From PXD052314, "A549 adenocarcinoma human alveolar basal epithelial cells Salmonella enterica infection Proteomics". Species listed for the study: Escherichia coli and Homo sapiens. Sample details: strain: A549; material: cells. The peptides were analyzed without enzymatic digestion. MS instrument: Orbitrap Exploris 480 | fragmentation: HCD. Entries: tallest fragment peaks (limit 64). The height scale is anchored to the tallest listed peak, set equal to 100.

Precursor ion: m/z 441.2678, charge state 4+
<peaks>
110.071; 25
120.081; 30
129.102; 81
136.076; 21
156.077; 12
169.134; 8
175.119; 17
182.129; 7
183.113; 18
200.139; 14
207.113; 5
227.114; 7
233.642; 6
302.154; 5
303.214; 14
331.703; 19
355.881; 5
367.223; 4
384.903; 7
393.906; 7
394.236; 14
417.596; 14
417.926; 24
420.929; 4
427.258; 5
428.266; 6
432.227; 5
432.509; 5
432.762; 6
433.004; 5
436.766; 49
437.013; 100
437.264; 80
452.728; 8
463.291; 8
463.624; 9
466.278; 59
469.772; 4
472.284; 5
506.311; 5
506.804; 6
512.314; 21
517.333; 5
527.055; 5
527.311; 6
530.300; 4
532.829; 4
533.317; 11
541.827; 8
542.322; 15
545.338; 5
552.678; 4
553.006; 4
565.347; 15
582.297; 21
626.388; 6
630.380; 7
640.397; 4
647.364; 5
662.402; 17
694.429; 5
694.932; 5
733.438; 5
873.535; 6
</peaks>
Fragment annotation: 175.119 (y1 +R); 303.214 (y2 +K); 466.278 (y3 +Y); 233.642 (y3(2+)); 565.347 (y4 +V); 662.402 (y5 +P); 331.703 (y5(2+)); 733.438 (y6 +A); 367.223 (y6(2+)); 630.380 (y10(2+)); 694.429 (y11(2+) +K); 463.291 (y11(3+)); 512.314 (y12(3+) +F); 545.338 (y13(3+) +V); 506.311 (b8-H2O(2+)); 506.804 (b8-NH3(2+)); 541.827 (b9-H2O(2+)); 542.322 (b9-NH3(2+)); 200.139 (a2); 436.766 (prec-H2O(4+)); 437.013 (prec-NH3(4+)); 120.081 (immonium F); 136.076 (immonium Y); 437.264 (prec-NH3(4+) iso1); 463.624 (y11(3+) iso1); 694.932 (y11(2+) iso1)
Possible identities:
* QVFKERIKAPVYKR - high
PTMs: none
Protein match: Phenylalanine--tRNA ligase beta subunit (FARSB, Q9NSD9)
Position in protein: 85-98